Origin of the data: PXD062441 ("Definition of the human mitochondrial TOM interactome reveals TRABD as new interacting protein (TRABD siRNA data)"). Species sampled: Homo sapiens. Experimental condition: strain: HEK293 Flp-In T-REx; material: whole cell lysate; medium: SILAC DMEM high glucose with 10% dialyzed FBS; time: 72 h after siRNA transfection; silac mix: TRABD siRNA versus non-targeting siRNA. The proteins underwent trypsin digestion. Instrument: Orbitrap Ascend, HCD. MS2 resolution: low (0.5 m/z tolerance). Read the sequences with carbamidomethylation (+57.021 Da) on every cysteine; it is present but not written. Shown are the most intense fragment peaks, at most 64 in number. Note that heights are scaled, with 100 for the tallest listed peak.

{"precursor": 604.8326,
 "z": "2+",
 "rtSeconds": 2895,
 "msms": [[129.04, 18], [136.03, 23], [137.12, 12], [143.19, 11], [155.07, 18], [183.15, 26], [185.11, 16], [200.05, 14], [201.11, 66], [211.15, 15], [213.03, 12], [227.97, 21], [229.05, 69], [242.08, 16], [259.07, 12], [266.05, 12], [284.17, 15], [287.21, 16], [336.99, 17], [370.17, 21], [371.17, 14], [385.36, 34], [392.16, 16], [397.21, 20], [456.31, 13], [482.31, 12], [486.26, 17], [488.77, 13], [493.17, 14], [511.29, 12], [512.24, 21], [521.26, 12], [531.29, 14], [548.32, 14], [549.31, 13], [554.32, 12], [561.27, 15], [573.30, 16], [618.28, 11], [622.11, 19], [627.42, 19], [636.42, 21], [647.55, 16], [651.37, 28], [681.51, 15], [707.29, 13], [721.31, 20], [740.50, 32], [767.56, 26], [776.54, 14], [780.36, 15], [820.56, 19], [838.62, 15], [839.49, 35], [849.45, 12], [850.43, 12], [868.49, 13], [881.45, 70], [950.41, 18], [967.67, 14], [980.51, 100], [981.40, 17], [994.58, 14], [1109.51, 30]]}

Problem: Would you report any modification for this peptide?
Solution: Yes, this peptide carries a heavy SILAC label on K11.

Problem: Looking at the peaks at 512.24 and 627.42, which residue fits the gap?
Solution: Spacing 115.18 -> aspartate (D), residue mass 115.03.

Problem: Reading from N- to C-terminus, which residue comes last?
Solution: The residue is lysine (K).

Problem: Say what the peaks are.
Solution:
155.07,y1 +K[Label:13C(6)15N(2)]
284.17,y2 +E
397.21,y3 +I
512.24,y4 +D
627.42,y5 +D
740.50,y6 +L
839.49,y7 +V
143.19,b2 +AA
242.08,b3 +V
370.17,b4 +Q
554.32,a6

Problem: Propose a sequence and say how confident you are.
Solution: AAVQVLDDIEK[Label:13C(6)15N(2)] 0.99

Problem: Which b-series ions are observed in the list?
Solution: b2, b3 and b4.

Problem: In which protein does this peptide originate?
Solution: Methylmalonyl-CoA mutase, mitochondrial (MMUT, P22033), residues 731 to 741.

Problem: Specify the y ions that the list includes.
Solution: y1, y2, y3, y4, y5, y6 and y7.